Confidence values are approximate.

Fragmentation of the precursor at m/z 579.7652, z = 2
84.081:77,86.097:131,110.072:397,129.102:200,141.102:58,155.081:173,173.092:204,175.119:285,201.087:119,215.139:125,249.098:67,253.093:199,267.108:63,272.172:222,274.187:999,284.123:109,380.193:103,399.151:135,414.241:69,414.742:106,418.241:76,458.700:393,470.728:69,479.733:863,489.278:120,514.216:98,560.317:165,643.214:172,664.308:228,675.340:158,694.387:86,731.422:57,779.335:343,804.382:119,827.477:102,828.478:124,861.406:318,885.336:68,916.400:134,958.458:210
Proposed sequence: IEHDSMGDVR
Assignment confidence: 99%
Molecular formula: C46H75N15O18S
Theoretical neutral mass: 1157.5135 Da
Error: +2.0 ppm
Explained intensity: 47%
Bonds covered: 5 of 9
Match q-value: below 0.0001
Identified fragments: 86.10 [L/I immonium]; 110.07 [H immonium]; 175.12 [y1]; 215.14 [a2]; 249.10 [EH-H2O internal]; 253.09 [HD internal]; 267.11 [EH internal]; 274.19 [y2]; 380.19 [b3]; 458.70 [y8(2+)]; 514.22 [y9-H2O(2+)]; 664.31 [y6]; 779.34 [y7]; 885.34 [b8]; 916.40 [y8]

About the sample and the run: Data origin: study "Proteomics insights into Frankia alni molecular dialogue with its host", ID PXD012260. The sample is from Frankia alni ACN14a. Sample conditions: strain: ACN14a. Protease used: trypsin. The mass spectrometer used for acquisition was Q Exactive.